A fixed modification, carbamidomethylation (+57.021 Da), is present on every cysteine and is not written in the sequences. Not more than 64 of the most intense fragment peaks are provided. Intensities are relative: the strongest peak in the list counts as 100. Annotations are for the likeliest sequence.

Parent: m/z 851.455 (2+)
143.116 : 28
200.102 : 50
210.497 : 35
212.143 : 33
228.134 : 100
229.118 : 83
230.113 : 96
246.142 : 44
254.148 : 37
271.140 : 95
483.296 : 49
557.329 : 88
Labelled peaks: 246.142 is y2 +QV, 557.329 is y5 +PLT, 200.102 is b2 +AQ, 271.140 is b3 +A, 483.296 is b5 +LV, 228.134 is y2-H2O, 229.118 is y2-NH3, 230.113 is int. TQ
Sequence: AQALVQYLEEPLTQV (confidence 90%)
Formula: C77H124N18O25
Monoisotopic mass: 1700.8985 Da
Matched intensity: 82%
Observed mass: 1700.895 Da
Specificity: one end was not made by the enzyme
Order not fixed by the main ion series: A1-Q2, L4-V5, Q6-E10, P11-T13, Q14-V15

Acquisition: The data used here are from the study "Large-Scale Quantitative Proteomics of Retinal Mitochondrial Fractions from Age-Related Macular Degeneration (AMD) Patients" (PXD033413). The sample was prepared from Homo sapiens. The sample: material: retinal pigment epithelium, organelle-enriched fraction; clinical group: early AMD (Minnesota Grading System stage 2). Protein cleavage by trypsin. The instrument used was Orbitrap Fusion Lumos.